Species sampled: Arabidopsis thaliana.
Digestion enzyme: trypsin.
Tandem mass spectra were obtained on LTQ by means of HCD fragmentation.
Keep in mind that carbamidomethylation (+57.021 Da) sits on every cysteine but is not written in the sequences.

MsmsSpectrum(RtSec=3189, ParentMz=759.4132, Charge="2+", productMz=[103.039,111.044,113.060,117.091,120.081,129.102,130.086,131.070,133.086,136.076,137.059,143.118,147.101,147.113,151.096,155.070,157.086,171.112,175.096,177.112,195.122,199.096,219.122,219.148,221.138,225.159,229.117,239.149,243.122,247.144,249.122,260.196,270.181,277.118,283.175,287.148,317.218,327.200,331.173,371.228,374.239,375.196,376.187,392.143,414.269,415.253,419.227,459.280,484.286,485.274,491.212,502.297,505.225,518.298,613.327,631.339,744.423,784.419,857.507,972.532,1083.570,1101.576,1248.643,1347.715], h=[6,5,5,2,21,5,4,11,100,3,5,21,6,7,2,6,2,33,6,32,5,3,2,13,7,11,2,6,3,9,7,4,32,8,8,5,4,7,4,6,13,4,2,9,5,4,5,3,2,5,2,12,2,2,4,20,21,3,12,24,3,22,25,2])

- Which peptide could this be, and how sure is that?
  GLVFEDLLEQGGLK
Probability: 0.99

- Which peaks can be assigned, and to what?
  b2 (171.112), b3 (270.181), y11 (1248.643), y9 (972.532), y10 (1101.576), Imm-F (120.081), a2 (143.118), y7 (744.423), y6 (631.339), y4 (374.239), int(VF-CO) (219.148), y5 (502.297), y8 (857.507), int(FED) (392.143), int(VF) (247.144), int(FE) (277.118), int(FE-CO) (249.122), y1 (147.113), y5-NH3 (485.274), y1-H2O (129.102), y3 (317.218), y1-NH3 (130.086), y6-H2O (613.327), y2 (260.196), y10-H2O (1083.570), y12 (1347.715), int(DL) (229.117), int(FEDL) (505.225), int(VFED) (491.212), int(VFE) (376.187)